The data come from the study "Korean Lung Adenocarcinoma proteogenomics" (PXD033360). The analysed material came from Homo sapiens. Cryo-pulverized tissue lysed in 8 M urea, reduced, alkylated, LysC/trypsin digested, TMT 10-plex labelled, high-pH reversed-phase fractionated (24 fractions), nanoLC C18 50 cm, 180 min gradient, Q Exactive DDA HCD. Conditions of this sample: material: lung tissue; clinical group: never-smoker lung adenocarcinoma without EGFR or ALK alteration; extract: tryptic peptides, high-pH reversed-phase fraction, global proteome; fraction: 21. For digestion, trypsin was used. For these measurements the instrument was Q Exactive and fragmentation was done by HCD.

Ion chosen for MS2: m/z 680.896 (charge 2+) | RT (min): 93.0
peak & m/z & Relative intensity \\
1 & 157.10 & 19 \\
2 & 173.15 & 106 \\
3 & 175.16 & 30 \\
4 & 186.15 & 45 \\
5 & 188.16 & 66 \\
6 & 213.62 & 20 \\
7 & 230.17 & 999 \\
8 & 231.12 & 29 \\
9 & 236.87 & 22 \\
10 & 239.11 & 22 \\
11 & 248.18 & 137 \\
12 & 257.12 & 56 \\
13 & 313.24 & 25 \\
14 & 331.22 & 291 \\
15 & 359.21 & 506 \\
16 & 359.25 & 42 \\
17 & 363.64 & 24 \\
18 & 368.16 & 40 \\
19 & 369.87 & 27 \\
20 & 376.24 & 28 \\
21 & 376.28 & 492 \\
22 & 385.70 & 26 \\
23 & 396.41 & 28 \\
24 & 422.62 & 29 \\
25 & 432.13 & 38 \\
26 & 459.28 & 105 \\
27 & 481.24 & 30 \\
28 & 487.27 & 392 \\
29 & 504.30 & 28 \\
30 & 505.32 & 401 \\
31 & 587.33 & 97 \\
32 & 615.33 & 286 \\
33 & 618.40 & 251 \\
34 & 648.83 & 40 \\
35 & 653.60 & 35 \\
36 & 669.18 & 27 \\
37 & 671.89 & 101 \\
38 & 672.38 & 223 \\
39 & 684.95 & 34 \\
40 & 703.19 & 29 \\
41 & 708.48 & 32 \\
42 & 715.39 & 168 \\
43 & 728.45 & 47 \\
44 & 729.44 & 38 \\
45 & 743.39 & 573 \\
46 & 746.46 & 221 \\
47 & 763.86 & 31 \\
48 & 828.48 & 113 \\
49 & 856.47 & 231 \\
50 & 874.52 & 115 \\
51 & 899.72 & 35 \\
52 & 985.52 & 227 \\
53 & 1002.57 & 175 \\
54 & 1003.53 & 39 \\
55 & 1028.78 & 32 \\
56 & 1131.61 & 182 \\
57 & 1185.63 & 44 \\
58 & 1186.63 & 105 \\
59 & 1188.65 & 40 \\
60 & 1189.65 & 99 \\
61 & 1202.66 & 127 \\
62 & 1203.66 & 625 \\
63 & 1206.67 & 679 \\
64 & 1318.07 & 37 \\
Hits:
1. [TMT6plex]-EQQQIEK[TMT6plex] - moderate, 70%
2. [TMT6plex]-EQQQLEK[TMT6plex] - very weak, 25%
The I/L forms fit the peaks equally well.
Observed mass: 1359.777 Da
Annotation, assuming the first: 376.28: y1 | 505.32: y2 | 618.40: y3 | 746.46: y4 | 874.52: y5 | 1002.57: y6 | 359.21: b1 | 487.27: b2 | 615.33: b3 | 743.39: b4 | 856.47: b5 | 985.52: b6 | 359.25: y1-NH3 | 728.45: y4-H2O | 729.44: y4-NH3 | 331.22: a1 | 459.28: a2 | 587.33: a3 | 715.39: a4 | 828.48: a5 | 671.89: precursor-H2O 2+ | 672.38: precursor-NH3 2+ | 257.12: int. QQ | 230.17: intact tag